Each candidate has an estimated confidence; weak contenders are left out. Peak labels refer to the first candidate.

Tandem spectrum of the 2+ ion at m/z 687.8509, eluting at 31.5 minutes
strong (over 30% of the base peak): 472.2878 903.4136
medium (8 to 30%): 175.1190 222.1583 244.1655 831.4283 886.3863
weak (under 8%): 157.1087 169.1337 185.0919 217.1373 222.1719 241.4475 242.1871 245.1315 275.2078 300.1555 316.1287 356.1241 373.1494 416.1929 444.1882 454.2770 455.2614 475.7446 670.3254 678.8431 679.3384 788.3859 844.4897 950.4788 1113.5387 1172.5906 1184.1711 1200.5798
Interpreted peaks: 175.1190 y1, 472.2878 y4, 245.1315 b2, 788.3859 b6, 903.4136 b7, 1200.5798 b10, 157.1087 y1-H2O, 454.2770 y4-H2O, 455.2614 y4-NH3, 950.4788 y8-NH3, 475.7446 y8-NH3²⁺, 1113.5387 y9-NH3, 886.3863 b7-NH3, 217.1373 a2, 1172.5906 a10, 678.8431 precursor-H2O²⁺, 679.3384 precursor-NH3²⁺, 185.0919 int(PS)
Suggested sequence: IMYSHRDPSIR (highly likely, 90%)
PTMs: none | Elemental formula: C59H95N19O17S | Precursor mass error: -0.1 ppm | Intensity explained: 72% | Bond coverage: 4 of 10 | Order not fixed by the main ion series: I1-M2, Y3-R6, P8-I10

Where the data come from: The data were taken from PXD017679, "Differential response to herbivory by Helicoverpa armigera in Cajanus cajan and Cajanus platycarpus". This one is from Cajanus cajan. Sample conditions: material: leaf. Enzyme: trypsin. MS instrument: Q Exactive HF.